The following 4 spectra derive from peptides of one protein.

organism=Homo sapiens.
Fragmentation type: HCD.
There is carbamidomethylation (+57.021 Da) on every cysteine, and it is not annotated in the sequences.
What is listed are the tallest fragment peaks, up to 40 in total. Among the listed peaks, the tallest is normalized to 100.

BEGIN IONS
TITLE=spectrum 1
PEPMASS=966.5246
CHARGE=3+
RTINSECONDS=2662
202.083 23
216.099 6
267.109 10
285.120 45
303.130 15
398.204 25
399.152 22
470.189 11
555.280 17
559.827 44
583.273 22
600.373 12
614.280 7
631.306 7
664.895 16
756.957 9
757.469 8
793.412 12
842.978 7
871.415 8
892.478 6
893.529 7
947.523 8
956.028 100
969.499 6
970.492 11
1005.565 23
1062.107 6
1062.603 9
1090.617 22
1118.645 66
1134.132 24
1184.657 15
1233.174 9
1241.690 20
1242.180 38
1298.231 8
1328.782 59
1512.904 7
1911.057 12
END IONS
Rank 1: NSTLNTSGLVPEGDALPIPGAHRPGVVTK
P(correct): 99%
Other contenders: nothing close
Fragment annotation: {"600.373": "y6", "893.529": "y8 +HR", "1118.645": "y11 +PGA", "559.827": "y11++", "1328.782": "y13 +PI", "664.895": "y13++", "1512.904": "y15 +AL", "756.957": "y15++", "842.978": "y17++ +GD", "1911.057": "y19 +PE", "956.028": "y19++", "1005.565": "y20++ +V", "1062.107": "y21++ +L", "1090.617": "y22++ +G", "1134.132": "y23++ +S", "1184.657": "y24++ +T", "1298.231": "y26++ +LN", "202.083": "b2 +NS", "303.130": "b3 +T", "631.306": "b6 +LNT", "947.523": "y19-NH3++", "1233.174": "y25-NH3++", "285.120": "b3-H2O", "398.204": "b4-H2O", "614.280": "b6-NH3", "871.415": "b9-NH3", "969.499": "b10-H2O", "970.492": "b10-NH3", "216.099": "internal NT", "399.152": "internal PEGD", "470.189": "internal PEGDA", "583.273": "internal PEGDAL", "1062.603": "y21++ iso1"}

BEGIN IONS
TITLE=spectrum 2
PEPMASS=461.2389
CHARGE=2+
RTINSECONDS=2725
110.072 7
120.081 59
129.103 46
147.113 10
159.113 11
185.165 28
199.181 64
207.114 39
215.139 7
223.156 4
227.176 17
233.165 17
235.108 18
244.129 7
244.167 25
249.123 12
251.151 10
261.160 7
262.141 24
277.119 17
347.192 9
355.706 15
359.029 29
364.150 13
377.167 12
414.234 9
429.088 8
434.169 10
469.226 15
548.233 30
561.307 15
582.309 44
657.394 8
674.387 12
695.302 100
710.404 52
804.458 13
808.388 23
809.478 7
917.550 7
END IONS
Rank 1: ILFGNDDK
P(correct): 99%
Other contenders: nothing close
Fragment annotation: {"147.113": "y1 +K", "262.141": "y2 +D", "377.167": "y3 +D", "548.233": "y5 +GN", "695.302": "y6 +F", "808.388": "y7 +L", "227.176": "b2 +IL", "129.103": "y1-H2O", "244.129": "y2-H2O", "199.181": "a2", "233.165": "internal LF-CO", "261.160": "internal LF", "434.169": "internal FGND", "120.081": "imm. F"}

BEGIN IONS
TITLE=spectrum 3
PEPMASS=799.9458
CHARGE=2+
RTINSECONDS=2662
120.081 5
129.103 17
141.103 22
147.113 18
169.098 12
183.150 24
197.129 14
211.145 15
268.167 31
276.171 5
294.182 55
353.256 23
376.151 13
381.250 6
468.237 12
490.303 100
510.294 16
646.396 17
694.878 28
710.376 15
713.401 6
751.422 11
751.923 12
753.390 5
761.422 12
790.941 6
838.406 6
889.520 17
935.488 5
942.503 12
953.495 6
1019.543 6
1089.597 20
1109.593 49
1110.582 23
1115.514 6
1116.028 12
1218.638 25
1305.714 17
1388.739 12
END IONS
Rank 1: PLGLEAEKDGVPVFK
P(correct): 99%
Other contenders: nothing close
Fragment annotation: {"147.113": "y1 +K", "294.182": "y2 +F", "490.303": "y4 +PV", "646.396": "y6 +GV", "761.422": "y7 +D", "889.520": "y8 +K", "1089.597": "y10 +AE", "1218.638": "y11 +E", "1388.739": "y13 +GL", "694.878": "y13++", "751.422": "y14++ +L", "211.145": "b2 +PL", "268.167": "b3 +G", "381.250": "b4 +L", "510.294": "b5 +E", "710.376": "b7 +AE", "953.495": "b9 +KD", "1109.593": "b11 +GV", "1305.714": "b13 +PV", "129.103": "y1-H2O", "276.171": "y2-H2O", "935.488": "b9-H2O", "183.150": "a2", "353.256": "a4", "790.941": "p-H2O++", "197.129": "internal VP", "120.081": "imm. F", "751.923": "y14++ iso1"}

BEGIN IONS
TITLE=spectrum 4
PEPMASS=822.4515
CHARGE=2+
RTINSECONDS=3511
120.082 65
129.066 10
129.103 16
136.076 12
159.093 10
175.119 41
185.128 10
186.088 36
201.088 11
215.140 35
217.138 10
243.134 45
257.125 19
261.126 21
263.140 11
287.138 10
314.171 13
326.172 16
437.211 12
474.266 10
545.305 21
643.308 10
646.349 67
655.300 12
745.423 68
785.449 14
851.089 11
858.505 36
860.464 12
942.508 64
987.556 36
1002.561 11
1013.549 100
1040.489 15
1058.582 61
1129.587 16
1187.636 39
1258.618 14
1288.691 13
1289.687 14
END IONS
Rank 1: LELTEAELVTAEAVR
P(correct): 99%
Other contenders: nothing close
Fragment annotation: {"175.119": "y1 +R", "474.266": "y4 +EAV", "545.305": "y5 +A", "646.349": "y6 +T", "745.423": "y7 +V", "858.505": "y8 +L", "987.556": "y9 +E", "1058.582": "y10 +A", "1187.636": "y11 +E", "1288.691": "y12 +T", "243.134": "b2 +LE", "215.140": "a2", "201.088": "internal EA", "314.171": "internal AEL", "1289.687": "y12 iso1"}

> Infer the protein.
Cytosolic 10-formyltetrahydrofolate dehydrogenase (ALDH1L1, O75891).

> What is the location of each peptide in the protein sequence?
PLGLEAEKDGVPVFK (41-55), NSTLNTSGLVPEGDALPIPGAHRPGVVTK (246-274), ILFGNDDK (278-285), LELTEAELVTAEAVR (314-328).

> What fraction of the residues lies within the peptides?
Covered: 67 of 902 residues = 7%.